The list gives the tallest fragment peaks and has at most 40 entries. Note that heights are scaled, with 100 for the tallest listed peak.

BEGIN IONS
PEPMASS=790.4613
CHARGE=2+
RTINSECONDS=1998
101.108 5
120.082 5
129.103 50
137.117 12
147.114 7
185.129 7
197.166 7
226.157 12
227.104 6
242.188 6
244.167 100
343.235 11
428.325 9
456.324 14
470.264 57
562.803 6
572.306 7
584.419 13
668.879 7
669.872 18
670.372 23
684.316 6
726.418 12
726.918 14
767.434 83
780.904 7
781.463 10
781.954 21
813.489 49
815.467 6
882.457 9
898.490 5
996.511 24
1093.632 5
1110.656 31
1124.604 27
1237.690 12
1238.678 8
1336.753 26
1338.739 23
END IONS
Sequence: KITIKNDPSLPEPK
Confidence: 99%
PTMs: none
Elemental formula: C71H122N18O22
Calculated mass: 1578.8981 Da
Mass error: +6.3 ppm
Backbone bonds with an ion: 11 of 13
Measured neutral mass: 1578.908 Da
Annotated peaks: y1 +K = 147.114, y2 +P = 244.167, y4 +PE = 470.264, y6 +SL = 670.372, y7 +P = 767.434, y8 +D = 882.457, y9 +N = 996.511, y10 +K = 1124.604, y10++ = 562.803, y11 +I = 1237.690, y12 +T = 1338.739, y12++ = 669.872, y13++ +I = 726.418, b2 +KI = 242.188, b3 +T = 343.235, b4 +I = 456.324, b5 +K = 584.419, b7 +ND = 813.489, b10 +PSL = 1110.656, b12 +PE = 1336.753, b12++ = 668.879, y1-H2O = 129.103, y2-H2O = 226.157, b10-NH3 = 1093.632, a1 = 101.108, a4 = 428.325, p-H2O++ = 781.463, p-NH3++ = 781.954, PE internal = 227.104, y13++ M+1 = 726.918

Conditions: Taxon: Homo sapiens. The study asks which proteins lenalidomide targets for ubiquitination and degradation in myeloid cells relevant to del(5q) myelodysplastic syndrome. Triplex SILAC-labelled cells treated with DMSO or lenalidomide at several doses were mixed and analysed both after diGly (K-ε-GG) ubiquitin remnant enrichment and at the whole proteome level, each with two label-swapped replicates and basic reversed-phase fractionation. Sample details: extract: whole proteome; method: triplex SILAC (light/medium/heavy), basic reversed-phase fractionation, Q Exactive; silac mix: light DMSO, medium lenalidomide 1 uM, heavy lenalidomide 10 uM; fraction: 21. The digestion used trypsin. The peptide ions were fragmented by HCD.